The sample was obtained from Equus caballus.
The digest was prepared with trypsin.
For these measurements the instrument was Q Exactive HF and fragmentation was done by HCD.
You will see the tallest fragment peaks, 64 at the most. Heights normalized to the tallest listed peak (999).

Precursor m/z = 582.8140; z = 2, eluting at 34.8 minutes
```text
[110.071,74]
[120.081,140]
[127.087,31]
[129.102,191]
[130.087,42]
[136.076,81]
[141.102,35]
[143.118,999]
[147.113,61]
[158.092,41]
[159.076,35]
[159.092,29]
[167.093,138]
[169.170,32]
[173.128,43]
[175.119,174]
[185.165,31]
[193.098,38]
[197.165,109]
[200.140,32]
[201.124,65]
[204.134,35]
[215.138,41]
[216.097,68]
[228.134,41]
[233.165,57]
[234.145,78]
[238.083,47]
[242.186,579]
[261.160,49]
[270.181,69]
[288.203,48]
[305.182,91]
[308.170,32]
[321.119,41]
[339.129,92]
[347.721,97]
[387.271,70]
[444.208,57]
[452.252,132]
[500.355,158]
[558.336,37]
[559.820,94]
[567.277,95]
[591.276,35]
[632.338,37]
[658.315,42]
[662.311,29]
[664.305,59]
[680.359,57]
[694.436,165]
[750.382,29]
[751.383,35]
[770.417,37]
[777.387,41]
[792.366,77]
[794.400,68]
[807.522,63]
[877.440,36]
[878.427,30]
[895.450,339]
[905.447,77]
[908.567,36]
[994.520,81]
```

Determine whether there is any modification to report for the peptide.
Yes, the peptide has carbamidomethylation on the N-terminus.

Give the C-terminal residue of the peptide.
K, that is, lysine.

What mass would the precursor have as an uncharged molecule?
The m/z less the proton mass (1.00728), all multiplied by 2, is 1163.613 Da.

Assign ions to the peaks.
  143.118 a1
  242.186 a2
  895.450 y8
  129.102 y1-18
  120.081 imm(F)
  452.252 y4
  567.277 y5
  305.182 y3
  994.520 y9
  234.145 y2
  270.181 b2
  794.400 y7
  216.097 internal TN
  201.124 internal VT
  147.113 y1
  444.208 internal TNLD
  680.359 y6
  173.128 internal VT-28
  130.087 y1-17
  228.134 internal NL
  877.440 y8-18
  159.076 internal AS
  200.140 internal NL-28
  878.427 y8-17

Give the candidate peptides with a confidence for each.
(cam)-LVTNLDFASK
Confidence: 85%
Next best: anything else, 15%

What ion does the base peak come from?
m/z 143.118 = a1; the first residue (L), charge 1+, minus CO.

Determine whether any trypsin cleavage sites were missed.
No site was missed.